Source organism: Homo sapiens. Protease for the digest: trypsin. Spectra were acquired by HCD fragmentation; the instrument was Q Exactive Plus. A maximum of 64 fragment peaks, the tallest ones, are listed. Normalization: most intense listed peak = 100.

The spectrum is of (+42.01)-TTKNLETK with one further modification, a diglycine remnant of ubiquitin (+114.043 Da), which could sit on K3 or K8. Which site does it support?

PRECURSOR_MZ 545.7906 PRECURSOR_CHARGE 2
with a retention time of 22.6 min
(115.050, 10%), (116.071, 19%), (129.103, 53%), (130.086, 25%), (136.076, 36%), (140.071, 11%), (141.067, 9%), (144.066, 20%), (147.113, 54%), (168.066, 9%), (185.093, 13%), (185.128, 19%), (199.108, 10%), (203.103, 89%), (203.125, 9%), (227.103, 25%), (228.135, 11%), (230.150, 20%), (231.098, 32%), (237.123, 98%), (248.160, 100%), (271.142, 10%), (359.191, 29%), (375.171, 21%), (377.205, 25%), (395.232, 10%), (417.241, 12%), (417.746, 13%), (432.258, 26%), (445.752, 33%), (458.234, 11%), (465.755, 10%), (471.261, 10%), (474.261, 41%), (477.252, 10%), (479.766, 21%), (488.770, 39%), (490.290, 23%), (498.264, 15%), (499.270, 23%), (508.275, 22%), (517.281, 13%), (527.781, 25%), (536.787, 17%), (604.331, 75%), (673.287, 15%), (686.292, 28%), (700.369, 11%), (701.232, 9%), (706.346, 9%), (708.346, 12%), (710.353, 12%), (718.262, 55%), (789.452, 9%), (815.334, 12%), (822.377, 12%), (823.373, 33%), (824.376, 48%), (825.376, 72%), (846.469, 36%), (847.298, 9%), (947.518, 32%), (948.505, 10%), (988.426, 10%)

Answer: K3 ((+42.01)-TTK(+114.04)NLETK). Looking at y1 at 147.113, y2 at 248.160 and y3 at 377.205, the match is with K3, not with K8.

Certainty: 0.99
Fragment annotation: a1 (116.071); y1-H2O (129.103); y1-NH3 (130.086); b1 (144.066); y1 (147.113); b2-H2O (227.103); y2-H2O (230.150); y2 (248.160); y3-H2O (359.191); y3 (377.205); int(TK(+114.04)N) (458.234); y7++ (474.261); y4 (490.290); parent-H2O++ (536.787); y5 (604.331); y6 (846.469); y7 (947.518)